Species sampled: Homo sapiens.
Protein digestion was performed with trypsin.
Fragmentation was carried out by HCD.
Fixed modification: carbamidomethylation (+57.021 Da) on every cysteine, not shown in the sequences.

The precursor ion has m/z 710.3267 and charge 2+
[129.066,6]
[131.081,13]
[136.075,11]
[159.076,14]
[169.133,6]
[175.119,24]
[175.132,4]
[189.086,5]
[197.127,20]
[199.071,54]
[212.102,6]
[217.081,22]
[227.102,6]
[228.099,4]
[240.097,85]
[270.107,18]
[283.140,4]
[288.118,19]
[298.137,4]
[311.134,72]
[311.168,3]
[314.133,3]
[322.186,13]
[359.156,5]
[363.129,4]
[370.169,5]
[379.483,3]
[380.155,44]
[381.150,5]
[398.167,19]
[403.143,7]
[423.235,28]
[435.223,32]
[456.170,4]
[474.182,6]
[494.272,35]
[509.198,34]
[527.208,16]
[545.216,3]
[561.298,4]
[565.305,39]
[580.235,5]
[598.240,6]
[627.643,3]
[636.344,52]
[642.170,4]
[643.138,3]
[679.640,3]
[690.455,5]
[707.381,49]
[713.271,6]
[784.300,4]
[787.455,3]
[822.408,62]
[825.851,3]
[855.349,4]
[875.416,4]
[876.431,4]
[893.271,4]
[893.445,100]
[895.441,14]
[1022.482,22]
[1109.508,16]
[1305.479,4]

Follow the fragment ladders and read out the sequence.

Neutral mass 1418.639 Da (precursor m/z 710.3267, 2+).

Here is the y series, read from the C-terminus and starting from water plus a proton (19.018):
y1 175.119: +156.101 = R
y2 322.186: +147.067 = F
y3 423.235: +101.049 = T
y4 494.272: +71.037 = A
y5 565.305: +71.033 = A
y6 636.344: +71.039 = A
y7 707.381: +71.037 = A
y8 822.408: +115.027 = D
y9 893.445: +71.037 = A
y10 1022.482: +129.037 = E
y11 1109.508: +87.026 = S
Last y ion to MH+: 310.14 = a gap that fits F + Y (order open)

b series (read from the N-terminus; start 1.007, a proton):
b? 240.097: +239.090 = residues left unassigned
b? 311.134: +71.037 = A
b? 398.167: +87.033 = S
b? 527.208: +129.041 = E
b? 598.240: +71.032 = A
b? 713.271: +115.031 = D
b? 784.300: +71.029 = A
b? 855.349: +71.049 = A

What the steps support is [239.090]ASEADAAAATFR; they leave the rest open.

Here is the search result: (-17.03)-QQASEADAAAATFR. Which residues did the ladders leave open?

239.090: (-17.03)-QQ, 239.091 by calculation
The whole peptide comes to 1418.643 Da, against 1418.639 measured.

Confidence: very strong
Annotation:
131.081: int. AS-CO
159.076: int. AS
175.119: y1
189.086: int. SE-CO
199.071: int. SE-H2O
212.102: a2
217.081: int. SE
240.097: b2
270.107: int. ASE-H2O
283.140: a3
288.118: int. ASE
311.134: b3
322.186: y2
359.156: int. ASEA
370.169: a4
380.155: b4-H2O
398.167: b4
403.143: int. SEAD
423.235: y3
494.272: y4
509.198: b5-H2O
527.208: b5
565.305: y5
580.235: b6-H2O
598.240: b6
636.344: y6
707.381: y7
713.271: b7
784.300: b8
822.408: y8
855.349: b9
893.445: y9
1022.482: y10
1109.508: y11